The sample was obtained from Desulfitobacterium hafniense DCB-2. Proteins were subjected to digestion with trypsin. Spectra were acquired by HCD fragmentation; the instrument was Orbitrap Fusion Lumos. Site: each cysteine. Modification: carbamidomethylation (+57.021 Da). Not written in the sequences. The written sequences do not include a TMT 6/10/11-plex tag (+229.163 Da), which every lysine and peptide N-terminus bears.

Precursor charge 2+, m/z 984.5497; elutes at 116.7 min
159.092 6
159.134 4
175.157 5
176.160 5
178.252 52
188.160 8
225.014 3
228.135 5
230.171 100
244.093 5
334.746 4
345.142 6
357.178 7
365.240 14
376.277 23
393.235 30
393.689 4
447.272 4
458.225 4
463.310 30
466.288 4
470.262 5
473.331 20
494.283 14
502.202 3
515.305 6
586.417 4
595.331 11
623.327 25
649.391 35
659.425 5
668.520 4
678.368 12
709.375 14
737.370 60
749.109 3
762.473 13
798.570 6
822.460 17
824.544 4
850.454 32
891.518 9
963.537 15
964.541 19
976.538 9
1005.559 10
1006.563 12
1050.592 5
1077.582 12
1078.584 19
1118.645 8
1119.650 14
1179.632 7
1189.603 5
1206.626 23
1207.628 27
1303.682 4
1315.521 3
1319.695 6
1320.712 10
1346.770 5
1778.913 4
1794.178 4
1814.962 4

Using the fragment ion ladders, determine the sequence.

Since the precursor at m/z 984.5497 has charge 2+, its neutral mass is 1967.085 Da.

In the y series, reading runs from the C-terminus and begins at water plus a proton (19.018):
y1 376.277: +357.259 = K(+229.16)
y2 463.310: +87.033 = S
y3 649.391: +186.081 = W
y4 762.473: +113.082 = L/I
y5 891.518: +129.045 = E
y6 1005.559: +114.041 = N
y7 1118.645: +113.086 = L/I
From the final y ion to the whole peptide (MH+): 849.45 = a stretch that the mass alone does not identify

In the b series, reading runs from the N-terminus and begins at a proton (1.007):
b1 393.235: +392.228 = Y with the terminal +229.16
b2 494.283: +101.048 = T
b3 623.327: +129.044 = E
b4 737.370: +114.043 = N
b5 850.454: +113.084 = L/I
b6 963.537: +113.083 = L/I
b7 1077.582: +114.045 = N
b8 1206.626: +129.044 = E

We match the spectrum to YTENILNEIWSK, calculated mass 1967.077 Da. Telling L from I takes more than these masses.

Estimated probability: 99%
Fragment annotation: [(159.092, "imm W"), (228.135, "int(NI)"), (230.171, "tag ion"), (244.093, "int(EN)"), (345.142, "int(TEN)"), (357.178, "int(ENI)"), (365.240, "a1"), (376.277, "y1"), (393.235, "b1"), (458.225, "int(TENI)"), (463.310, "y2"), (466.288, "a2"), (470.262, "int(ENIL)"), (494.283, "b2"), (595.331, "a3"), (623.327, "b3"), (649.391, "y3"), (709.375, "a4"), (737.370, "b4"), (762.473, "y4"), (822.460, "a5"), (850.454, "b5"), (891.518, "y5"), (963.537, "b6"), (1005.559, "y6"), (1006.563, "y6+i"), (1077.582, "b7"), (1118.645, "y7"), (1189.603, "b8-NH3"), (1206.626, "b8"), (1207.628, "b8+i")]